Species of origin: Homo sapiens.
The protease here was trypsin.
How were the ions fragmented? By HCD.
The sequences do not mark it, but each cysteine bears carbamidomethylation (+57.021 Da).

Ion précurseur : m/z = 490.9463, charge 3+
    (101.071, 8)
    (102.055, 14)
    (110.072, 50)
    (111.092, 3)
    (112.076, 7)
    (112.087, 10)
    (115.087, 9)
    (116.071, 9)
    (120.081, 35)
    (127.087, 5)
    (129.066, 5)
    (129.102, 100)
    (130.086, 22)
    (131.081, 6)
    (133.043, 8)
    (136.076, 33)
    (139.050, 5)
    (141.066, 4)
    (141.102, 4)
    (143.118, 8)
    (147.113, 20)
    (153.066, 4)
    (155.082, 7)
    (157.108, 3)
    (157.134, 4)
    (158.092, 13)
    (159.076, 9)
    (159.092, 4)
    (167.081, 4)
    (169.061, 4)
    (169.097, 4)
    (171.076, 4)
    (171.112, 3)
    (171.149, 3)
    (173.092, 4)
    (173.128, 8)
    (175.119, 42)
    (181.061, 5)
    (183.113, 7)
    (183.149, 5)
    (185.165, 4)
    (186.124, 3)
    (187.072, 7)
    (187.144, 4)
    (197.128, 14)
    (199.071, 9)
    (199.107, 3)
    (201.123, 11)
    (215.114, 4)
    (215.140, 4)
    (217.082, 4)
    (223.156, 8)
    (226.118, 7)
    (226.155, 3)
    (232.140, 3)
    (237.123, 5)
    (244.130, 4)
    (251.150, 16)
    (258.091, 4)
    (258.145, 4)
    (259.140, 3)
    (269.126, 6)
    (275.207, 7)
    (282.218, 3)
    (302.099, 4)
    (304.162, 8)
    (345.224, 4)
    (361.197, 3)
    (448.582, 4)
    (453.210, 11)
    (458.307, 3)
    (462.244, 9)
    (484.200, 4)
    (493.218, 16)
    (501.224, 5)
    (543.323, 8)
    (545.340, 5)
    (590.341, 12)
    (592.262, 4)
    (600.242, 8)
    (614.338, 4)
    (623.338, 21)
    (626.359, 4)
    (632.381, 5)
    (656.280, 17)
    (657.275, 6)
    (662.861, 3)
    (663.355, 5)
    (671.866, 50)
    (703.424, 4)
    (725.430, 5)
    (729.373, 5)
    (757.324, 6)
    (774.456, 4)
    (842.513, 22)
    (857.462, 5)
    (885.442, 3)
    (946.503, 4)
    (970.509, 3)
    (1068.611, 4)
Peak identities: 175.119 y1 +R | 232.140 y2 +G | 345.224 y3 +L | 458.307 y4 +I | 545.340 y5 +S | 632.381 y6 +S | 842.513 y8 +PL | 543.323 y10++ +SR | 623.338 y11++ +C | 671.866 y12++ +P | 226.155 b2 +KP | 157.108 y1-H2O | 158.092 y1-NH3 | 215.114 y2-NH3 | 1068.611 y10-NH3 | 614.338 y11-H2O++ | 662.861 y12-H2O++ | 663.355 y12-NH3++ | 501.224 internal PCSR | 112.087 R-NH3 immonium | 133.043 C(cam) immonium
Proposed peptide: KPCSRPLSSILGR
Conf.: 99%
Modifications: only the fixed ones
Elemental formula: C62H111N21O18S
Precursor mass error: +2.3 ppm
Cleavages seen: 10 of 12
Protein: SHC-transforming protein 1 (SHC1, P29353)
Protein positions: 210-222
Taxon: Homo sapiens
Residues the ladder does not order: S4-R5, P6-L7